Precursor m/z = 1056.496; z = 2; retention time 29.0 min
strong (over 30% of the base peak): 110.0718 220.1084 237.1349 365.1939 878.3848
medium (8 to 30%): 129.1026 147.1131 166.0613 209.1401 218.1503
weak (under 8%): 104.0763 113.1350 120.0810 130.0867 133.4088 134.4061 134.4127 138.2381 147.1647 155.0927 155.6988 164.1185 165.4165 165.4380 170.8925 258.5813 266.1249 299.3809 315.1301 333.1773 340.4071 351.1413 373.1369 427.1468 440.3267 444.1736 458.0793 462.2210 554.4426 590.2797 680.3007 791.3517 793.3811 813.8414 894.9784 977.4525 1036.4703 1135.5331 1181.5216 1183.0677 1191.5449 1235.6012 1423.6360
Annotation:
110.07 Imm-H
129.10 y_1-H2O
130.09 y_1-NH3
147.11 y_1
209.14 a_2
218.15 y_2
237.13 b_2
266.12 int HQ
315.13 int QGE
333.18 y_3
365.19 b_3
373.14 int QED
444.17 int QGEE
462.22 y_4
590.28 y_5
680.30 b_6
791.35 y_7
793.38 b_7
878.38 y_8
977.45 y_9
1036.47 b_9
1135.53 b_10
1191.54 y_11
Sequence: VHQGEELQDVVSSNQEDAK
Assignment confidence: 0.99
Alternative assignments: none in contention
Modified residues: none
Backbone bonds with an ion: 14 of 18
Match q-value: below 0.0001
Order not shown by the fragments: V1-H2, G4-E6, S13-N14

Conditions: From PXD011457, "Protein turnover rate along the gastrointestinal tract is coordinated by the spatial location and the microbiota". This sample is of Mus musculus origin. Conditions of this sample: fraction: SAX fraction pH 3. Proteins were digested with trypsin. Ion dissociation was performed by HCD.